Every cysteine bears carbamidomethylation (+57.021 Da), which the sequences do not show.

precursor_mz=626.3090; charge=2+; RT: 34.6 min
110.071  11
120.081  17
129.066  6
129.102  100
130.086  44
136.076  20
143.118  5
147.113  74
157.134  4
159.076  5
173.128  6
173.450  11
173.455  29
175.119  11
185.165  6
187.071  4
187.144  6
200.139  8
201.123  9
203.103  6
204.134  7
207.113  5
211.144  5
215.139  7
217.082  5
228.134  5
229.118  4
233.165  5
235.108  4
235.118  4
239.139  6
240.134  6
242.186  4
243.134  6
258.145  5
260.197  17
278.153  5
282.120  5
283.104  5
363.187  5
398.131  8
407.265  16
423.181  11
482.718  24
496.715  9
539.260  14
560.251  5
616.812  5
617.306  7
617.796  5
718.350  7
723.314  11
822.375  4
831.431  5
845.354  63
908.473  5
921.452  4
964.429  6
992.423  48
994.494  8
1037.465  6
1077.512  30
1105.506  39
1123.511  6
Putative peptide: GAH[Oxidation]YREDFLK
Confidence: probable, 90%
Molecular formula: C56H82N16O17; Theoretical neutral mass: 1250.6044 Da; Mass error: -0.7 ppm; Intensity explained: 63%; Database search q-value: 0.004; Neutral mass: 1250.603 Da; Order taken from the database: G1-A2, Y4-D7
Annotation: Imm-H at 110.07; Imm-F at 120.08; b2+ at 129.07; y1-H2O+ at 129.10; y1-NH3+ at 130.09; Imm-Y at 136.08; y1+ at 147.11; y2-H2O+ at 242.19; y2+ at 260.20; b3+ at 282.12; y3+ at 407.27; b7++ at 423.18; b8++ at 496.72; precursor-H2O++ at 617.31; precursor-NH3++ at 617.80; b7+ at 845.35; a8+ at 964.43; b8+ at 992.42; a9+ at 1077.51; b9+ at 1105.51

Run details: Species listed for the study: Sulfurospirillum multivorans and Sulfurospirillum cavolei NBRC 109482. Recorded for this sample: material: cells; extract: crude extract, short SDS gel cleanup. Digestion of the proteins employed trypsin. MS instrument: Orbitrap Fusion | fragmentation: HCD.